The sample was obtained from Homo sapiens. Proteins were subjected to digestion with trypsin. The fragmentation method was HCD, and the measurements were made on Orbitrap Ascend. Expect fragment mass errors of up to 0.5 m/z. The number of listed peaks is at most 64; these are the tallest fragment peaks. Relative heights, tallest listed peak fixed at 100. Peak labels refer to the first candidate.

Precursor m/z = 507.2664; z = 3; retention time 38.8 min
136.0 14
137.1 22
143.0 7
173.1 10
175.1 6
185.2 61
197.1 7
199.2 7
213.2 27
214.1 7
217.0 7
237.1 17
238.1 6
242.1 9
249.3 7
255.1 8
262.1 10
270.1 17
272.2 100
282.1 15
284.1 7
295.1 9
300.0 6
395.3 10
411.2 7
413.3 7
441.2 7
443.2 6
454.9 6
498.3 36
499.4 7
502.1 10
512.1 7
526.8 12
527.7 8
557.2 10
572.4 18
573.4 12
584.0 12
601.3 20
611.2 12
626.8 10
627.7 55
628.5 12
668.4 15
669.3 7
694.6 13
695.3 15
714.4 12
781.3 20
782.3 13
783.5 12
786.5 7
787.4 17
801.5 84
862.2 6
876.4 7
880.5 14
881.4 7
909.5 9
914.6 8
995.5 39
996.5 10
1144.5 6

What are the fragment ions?
185.2 y1 | 242.1 b2 | 411.2 y3 | 498.3 y4 | 499.4 y4+i | 668.4 y6 or b12^2 | 880.5 y8-H2O | 909.5 b8 | 995.5 y9 | 996.5 y9+i

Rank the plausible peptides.
  IQFK(+8.01)PDDGISPER(+10.01)	very strong

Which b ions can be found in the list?
b2 and b8.

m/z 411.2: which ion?
The ion y3 accounts for m/z 411.2: the last 3 residues (PER), charge 1+.